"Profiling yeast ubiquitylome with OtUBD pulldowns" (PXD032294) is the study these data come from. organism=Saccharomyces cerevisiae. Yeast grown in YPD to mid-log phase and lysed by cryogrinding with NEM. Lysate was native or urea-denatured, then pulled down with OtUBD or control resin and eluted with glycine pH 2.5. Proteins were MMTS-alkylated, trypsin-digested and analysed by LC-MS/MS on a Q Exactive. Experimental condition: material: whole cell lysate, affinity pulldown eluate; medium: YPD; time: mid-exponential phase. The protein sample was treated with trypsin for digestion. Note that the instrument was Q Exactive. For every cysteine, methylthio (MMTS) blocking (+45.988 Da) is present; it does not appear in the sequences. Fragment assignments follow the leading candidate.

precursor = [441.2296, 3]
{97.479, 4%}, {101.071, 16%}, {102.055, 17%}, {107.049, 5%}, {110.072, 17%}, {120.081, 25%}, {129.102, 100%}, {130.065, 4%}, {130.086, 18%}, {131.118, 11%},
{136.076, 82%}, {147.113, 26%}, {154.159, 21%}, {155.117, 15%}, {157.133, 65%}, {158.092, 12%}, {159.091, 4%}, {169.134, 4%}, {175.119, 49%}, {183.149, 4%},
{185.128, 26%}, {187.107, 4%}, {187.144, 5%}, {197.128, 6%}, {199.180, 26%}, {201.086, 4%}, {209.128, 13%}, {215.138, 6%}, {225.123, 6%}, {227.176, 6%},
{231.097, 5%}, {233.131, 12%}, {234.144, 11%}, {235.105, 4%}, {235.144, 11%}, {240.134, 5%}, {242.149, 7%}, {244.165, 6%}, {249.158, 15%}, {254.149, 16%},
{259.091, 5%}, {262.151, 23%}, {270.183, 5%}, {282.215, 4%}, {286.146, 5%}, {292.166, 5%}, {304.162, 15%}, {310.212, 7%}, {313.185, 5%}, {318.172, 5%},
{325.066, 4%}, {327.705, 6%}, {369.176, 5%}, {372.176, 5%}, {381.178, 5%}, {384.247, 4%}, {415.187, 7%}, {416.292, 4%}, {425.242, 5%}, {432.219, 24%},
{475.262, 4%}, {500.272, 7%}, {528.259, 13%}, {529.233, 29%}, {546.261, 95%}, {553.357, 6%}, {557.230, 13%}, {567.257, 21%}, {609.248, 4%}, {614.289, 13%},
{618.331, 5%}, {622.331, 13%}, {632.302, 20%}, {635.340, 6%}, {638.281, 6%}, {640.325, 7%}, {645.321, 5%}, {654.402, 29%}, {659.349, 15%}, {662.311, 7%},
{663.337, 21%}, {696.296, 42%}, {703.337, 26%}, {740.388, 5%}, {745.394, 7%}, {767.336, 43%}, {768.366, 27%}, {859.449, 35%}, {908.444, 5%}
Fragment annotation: {"immonium Q": 101.071, "immonium E": 102.055, "immonium Y": 136.076, "y1-NH3": 158.092, "y1": 175.119, "y2-H2O": 286.146, "b2": 292.166, "y2": 304.162, "int(EEL)": 372.176, "y3-NH3": 415.187, "y3": 432.219, "int(KEEL)": 500.272, "y4-H2O": 528.259, "y4-NH3": 529.233, "y4": 546.261, "a5": 635.340, "b5-H2O": 645.321, "y5": 659.349, "b5": 663.337}
Peptide: YKEELINQER
Match confidence: 98%
Close rivals: none found
PTMs: none; Chemical formula: C57H92N16O20; Monoisotopic mass: 1320.6674 Da; Precursor error: -0.3 ppm; Intensity explained: 31%; Backbone bonds with an ion: 6 of 9; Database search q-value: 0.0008; Organism: Saccharomyces cerevisiae; Neutral mass: 1320.667 Da; Residues whose order the peaks leave open: Y1-K2, E3-L5